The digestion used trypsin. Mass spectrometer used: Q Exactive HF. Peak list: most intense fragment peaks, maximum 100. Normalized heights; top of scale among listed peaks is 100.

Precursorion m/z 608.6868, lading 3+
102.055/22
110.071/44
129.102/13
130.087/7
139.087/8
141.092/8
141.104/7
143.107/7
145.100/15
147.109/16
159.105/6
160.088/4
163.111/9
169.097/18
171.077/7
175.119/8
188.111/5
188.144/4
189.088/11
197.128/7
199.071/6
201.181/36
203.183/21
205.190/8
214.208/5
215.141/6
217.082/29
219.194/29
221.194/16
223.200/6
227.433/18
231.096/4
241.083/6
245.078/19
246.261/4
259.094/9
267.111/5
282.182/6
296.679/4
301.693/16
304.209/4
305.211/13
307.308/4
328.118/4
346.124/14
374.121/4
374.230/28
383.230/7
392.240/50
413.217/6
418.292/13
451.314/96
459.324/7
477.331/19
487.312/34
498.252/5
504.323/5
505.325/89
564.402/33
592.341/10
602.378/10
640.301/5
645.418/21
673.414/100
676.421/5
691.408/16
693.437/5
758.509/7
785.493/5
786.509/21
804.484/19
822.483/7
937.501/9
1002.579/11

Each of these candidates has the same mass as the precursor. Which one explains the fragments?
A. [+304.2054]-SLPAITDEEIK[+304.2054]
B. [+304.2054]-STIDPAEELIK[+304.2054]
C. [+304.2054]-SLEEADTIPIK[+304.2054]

Option A. Ion types: b and y; matched: 11 for A, 3 for B and 4 for C.

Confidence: 99%
Peak assignments:
102.055 immonium E
169.097 PA internal
199.071 TD-H2O internal
217.082 TD internal
305.211 whole tag
346.124 TDE internal
392.240 b1
451.314 y1
477.331 a2
487.312 b2-H2O
498.252 PAITD internal
505.325 b2
564.402 y2
602.378 b3
645.418 a4
673.414 b4
676.421 y3-NH3
693.437 y3
786.509 b5
804.484 y4-H2O
822.483 y4
937.501 y5
1002.579 b7